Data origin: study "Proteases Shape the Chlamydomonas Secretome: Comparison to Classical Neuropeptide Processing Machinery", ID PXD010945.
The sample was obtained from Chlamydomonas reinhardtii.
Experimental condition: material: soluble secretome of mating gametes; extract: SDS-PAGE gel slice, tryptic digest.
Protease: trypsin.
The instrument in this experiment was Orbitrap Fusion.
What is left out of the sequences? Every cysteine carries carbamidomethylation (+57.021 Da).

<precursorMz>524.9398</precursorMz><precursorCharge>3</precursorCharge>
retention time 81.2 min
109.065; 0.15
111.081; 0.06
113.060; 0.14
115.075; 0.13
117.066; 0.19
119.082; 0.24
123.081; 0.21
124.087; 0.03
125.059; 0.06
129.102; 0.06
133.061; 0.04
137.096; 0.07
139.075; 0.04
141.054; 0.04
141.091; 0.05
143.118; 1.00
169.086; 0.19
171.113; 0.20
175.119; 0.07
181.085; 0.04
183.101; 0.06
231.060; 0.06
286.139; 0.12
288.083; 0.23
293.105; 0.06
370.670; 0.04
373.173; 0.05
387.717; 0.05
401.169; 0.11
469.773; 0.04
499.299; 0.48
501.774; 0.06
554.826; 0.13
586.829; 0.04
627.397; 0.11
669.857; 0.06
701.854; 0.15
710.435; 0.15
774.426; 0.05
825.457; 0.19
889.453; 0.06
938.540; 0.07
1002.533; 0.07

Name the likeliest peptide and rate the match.
GLDDGLLDM[Oxidation]KPGGIR 0.99

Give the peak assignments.
a2+ 143.118, y5+ 499.299, int DDG 288.083, b2+ 171.113, y8-CH4SO+ 825.457, y7-CH4SO+ 710.435, y13++ 701.854, y11-CH4SO++ 554.826, b3+ 286.139, b4+ 401.169, y6+ 627.397, y9-CH4SO+ 938.540, y9+ 1002.533, y1+ 175.119, y8+ 889.453, y9++ 501.774, int DD 231.060, y13-CH4SO++ 669.857, y7++ 387.717, a4+ 373.173, y7+ 774.426, y9-CH4SO++ 469.773, y11++ 586.829

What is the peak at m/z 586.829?
The peak at m/z 586.829 is the ion y11++, which here means the last 11 residues (GLLDMKPGGIR), charge 2+.

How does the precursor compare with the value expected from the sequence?
The deviation from the calculated m/z of 524.9399 is -0.1 ppm.

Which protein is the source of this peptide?
peptidylprolyl isomerase (CHLRE_12g530300v5, A8IW09), residues 149 to 163.

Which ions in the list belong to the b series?
b2, b3 and b4.